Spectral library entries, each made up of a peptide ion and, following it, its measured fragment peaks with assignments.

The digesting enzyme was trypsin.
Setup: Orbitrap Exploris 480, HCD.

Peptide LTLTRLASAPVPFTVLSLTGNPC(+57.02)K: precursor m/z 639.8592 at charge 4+
(120.081,150) = imm. F|(129.102,103) = y1-H2O+|(147.113,129) = y1+|(169.133,186)|(173.128,164) = internal TV-CO|(187.144,240) = a2+|(197.128,107) = b2-H2O+|(201.123,336) = internal TV
(215.139,182) = b2+|(217.133,172) = internal PF-CO|(245.128,218) = internal PF|(258.090,116) = internal PC(+57.02)|(294.181,98) = internal PVP|(307.142,94) = y2+|(328.165,786) = internal PFT-H2O|(346.176,394) = internal PFT
(404.196,722) = y3+|(427.233,107)|(445.245,110) = internal VPFT|(455.278,87) = b9-H2O++|(464.285,93) = b9++|(512.811,133) = b10++|(518.239,100) = y4+|(562.346,88) = b11++
(575.260,457) = y5+|(664.777,91)|(676.308,674) = y6+|(769.493,102) = b7+|(789.392,274) = y7+|(796.469,92)|(812.453,265)|(856.524,130) = b8+
(876.424,633) = y8+|(899.567,92) = a9+|(909.551,215) = b9-H2O+|(927.562,538) = b9+|(989.506,297) = y9+|(1010.600,95)|(1095.689,233) = a11+|(1123.683,999) = b11+
Reliability: 0.99

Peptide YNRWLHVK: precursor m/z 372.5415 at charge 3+
(129.102,529) = y1-H2O+|(130.065,50)|(130.086,166) = y1-NH3+|(136.076,999) = imm. Y|(147.044,55)|(147.113,330) = y1+|(159.091,43) = imm. W|(167.081,94)
(192.123,34) = y3++|(204.134,40)|(209.139,91) = internal HV-CO|(226.118,103)|(233.092,32)|(237.134,96) = internal HV|(246.181,90) = y2+|(251.149,34) = internal LH
(278.113,42) = b2+|(296.653,81)|(337.150,82)|(340.193,151)|(353.195,45)|(354.190,151)|(355.161,90)|(383.240,67) = y3+
(406.192,49)|(419.755,33) = y6++|(421.723,95)|(434.214,52) = b3+|(435.721,48) = b6++|(457.230,34) = internal NRW|(468.266,33) = y7-NH3++|(476.777,155) = y7++
(496.324,49) = y4+|(542.319,34)|(570.315,101) = internal NRWL|(620.292,35) = b4+|(630.309,85)|(707.374,149)|(733.378,48) = b5+|(806.442,42)
Reliability: 0.99

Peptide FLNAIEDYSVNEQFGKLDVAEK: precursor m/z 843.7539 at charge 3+
(120.081,999) = imm. F|(129.102,149) = y1-H2O+|(130.086,95) = y1-NH3+|(136.076,110) = imm. Y|(147.113,196) = y1+|(158.092,140) = internal NA-CO|(159.091,172)|(186.087,239) = internal NA
(228.134,86) = internal LN|(233.164,776) = a2+|(258.144,124) = y2-H2O+|(261.159,332) = b2+|(276.155,138) = y2+|(299.171,297) = internal LNA|(347.192,192) = y3+|(358.160,79) = internal IED
(375.202,378) = b3+|(399.213,165)|(446.240,197) = b4+|(480.745,109)|(561.288,117) = y5+|(611.341,219)|(674.372,135) = y6+|(689.358,82) = y12++
(782.403,116) = y14++|(859.487,225) = y8+|(863.934,123) = y15++|(921.448,105) = y16++|(921.951,133) = y16++ isotope|(977.463,99) = y17-NH3++|(985.970,257) = y17++|(1006.556,195) = y9+
(1042.513,127)|(1134.618,96) = y10+|(1135.052,82) = y20++|(1263.662,104) = y11+|(1377.700,300) = y12+|(1476.769,80) = y13+|(1477.770,81) = y13+ isotope|(1563.796,131) = y14+
Reliability: 0.99

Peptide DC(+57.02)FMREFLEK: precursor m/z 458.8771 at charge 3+
(120.081,732) = imm. F|(125.034,77)|(129.102,646) = y1-H2O+|(130.086,550) = y1-NH3+|(133.043,101) = imm. C(cam)|(133.061,999)|(133.067,78)|(147.113,672) = y1+
(159.076,279)|(185.056,61)|(233.165,63)|(240.134,129)|(248.069,225) = a2+|(258.144,384) = y2-H2O+|(259.038,117)|(276.064,237) = b2+
(276.156,179) = y2+|(280.112,70)|(342.169,102)|(389.240,153) = y3+|(398.712,87)|(411.229,147) = y6++|(416.862,109)|(422.185,63)
(447.198,65)|(467.743,92) = y7-H2O++|(476.750,441) = y7++|(536.309,64) = y4+|(550.283,614) = y8++|(564.258,88) = internal FMRE|(649.350,76)|(677.345,129)
(711.328,179)|(778.390,69)|(796.418,236)|(806.390,128)|(824.410,341)|(871.364,59)|(925.459,132)|(953.458,315)
Reliability: 0.99